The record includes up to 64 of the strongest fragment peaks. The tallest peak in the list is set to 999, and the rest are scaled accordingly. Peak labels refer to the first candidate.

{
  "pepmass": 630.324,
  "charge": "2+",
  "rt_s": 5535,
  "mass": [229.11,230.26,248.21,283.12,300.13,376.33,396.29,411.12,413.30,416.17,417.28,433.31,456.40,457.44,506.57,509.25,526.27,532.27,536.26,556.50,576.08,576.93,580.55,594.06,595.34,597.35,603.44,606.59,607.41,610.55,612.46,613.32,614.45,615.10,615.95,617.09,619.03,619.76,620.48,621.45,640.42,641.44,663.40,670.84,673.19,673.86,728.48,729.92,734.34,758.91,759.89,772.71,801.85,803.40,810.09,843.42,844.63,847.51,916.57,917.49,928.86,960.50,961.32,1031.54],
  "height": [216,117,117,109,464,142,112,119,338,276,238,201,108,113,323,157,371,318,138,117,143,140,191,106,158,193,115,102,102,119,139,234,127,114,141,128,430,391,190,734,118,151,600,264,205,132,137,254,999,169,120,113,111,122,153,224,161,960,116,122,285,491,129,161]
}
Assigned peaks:
417.28  y3
532.27  y4
663.40  y5
734.34  y6
847.51  y7
960.50  y8
1031.54  y9
229.11  b2
300.13  b3
413.30  b4
526.27  b5
597.35  b6
728.48  b7
843.42  b8
283.12  b3-NH3
396.29  b4-NH3
509.25  b5-NH3
621.45  precursor-H2O++
961.32  y8 M+1
Assignment: NNALLAMDLER (prob. 0.99)
Modifications: none | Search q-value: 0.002 | Protein match: Phospholipase D Z (PAPYR_10215, A0ABQ8UC61) | Measured neutral mass: 1258.633 Da

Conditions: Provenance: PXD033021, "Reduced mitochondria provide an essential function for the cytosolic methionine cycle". Taxonomy: Paratrimastix pyriformis. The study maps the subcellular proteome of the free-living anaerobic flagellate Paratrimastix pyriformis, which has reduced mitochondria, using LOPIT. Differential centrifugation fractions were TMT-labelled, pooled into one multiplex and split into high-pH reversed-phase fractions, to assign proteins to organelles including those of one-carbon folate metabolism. Experimental condition: material: cells; tmt channels: differential centrifugation subcellular fractions (LOPIT). Proteolysis: trypsin. Mass spectrometer Orbitrap Fusion, fragmentation CID. Fragments were measured at unit resolution, so match them within 0.5 m/z.